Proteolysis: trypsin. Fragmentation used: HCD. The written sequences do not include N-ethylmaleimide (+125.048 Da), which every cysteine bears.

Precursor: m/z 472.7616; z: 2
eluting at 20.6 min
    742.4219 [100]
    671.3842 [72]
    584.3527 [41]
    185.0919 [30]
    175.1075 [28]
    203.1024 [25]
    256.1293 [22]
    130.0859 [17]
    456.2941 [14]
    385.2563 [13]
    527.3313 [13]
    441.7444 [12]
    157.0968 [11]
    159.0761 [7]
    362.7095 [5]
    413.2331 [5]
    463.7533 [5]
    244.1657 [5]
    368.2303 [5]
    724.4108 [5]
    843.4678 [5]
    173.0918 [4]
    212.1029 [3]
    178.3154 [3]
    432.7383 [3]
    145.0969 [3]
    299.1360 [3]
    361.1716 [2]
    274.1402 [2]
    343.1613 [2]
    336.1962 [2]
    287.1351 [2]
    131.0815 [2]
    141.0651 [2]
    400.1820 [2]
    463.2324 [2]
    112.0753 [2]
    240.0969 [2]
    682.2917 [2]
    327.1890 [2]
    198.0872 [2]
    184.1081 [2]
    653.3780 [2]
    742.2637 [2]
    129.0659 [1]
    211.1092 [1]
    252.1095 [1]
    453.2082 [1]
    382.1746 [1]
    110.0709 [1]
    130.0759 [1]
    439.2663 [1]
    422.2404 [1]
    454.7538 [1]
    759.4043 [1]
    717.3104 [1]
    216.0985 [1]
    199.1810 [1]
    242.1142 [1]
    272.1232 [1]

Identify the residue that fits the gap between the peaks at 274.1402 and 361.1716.
Here the gap is 87.0314, a match for serine (S) with its residue mass of 87.0320.

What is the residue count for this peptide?
Peptide length = 10 residues.

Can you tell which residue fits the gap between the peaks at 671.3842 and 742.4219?
gap=71.0377; residue=alanine (A); residue mass=71.0371

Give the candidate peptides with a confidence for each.
TTASGAAPIR
Assignment confidence: 0.99
Lower-ranked matches: none in contention

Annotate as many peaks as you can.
{"y3": 385.2563, "y4": 456.2941, "y5": 527.3313, "y6": 584.3527, "y7": 671.3842, "y7^2": 336.1962, "y8": 742.4219, "y9": 843.4678, "y9^2": 422.2404, "b2": 203.1024, "b3": 274.1402, "b4": 361.1716, "y3-NH3": 368.2303, "y4-NH3": 439.2663, "y7-H2O": 653.3780, "y7-H2O^2": 327.1890, "y8-H2O": 724.4108, "y8-H2O^2": 362.7095, "y9-H2O^2": 413.2331, "b2-H2O": 185.0919, "b3-H2O": 256.1293, "b4-H2O": 343.1613, "b5-H2O": 400.1820, "a2": 175.1075, "prec-H2O^2": 463.7533, "internal GA": 129.0659, "internal AS-CO": 131.0815, "internal AS-H2O": 141.0651, "internal TA-CO": 145.0969, "internal AS": 159.0761, "internal TA": 173.0918, "internal ASG-H2O": 198.0872, "internal ASG": 216.0985, "internal ASGA": 287.1351}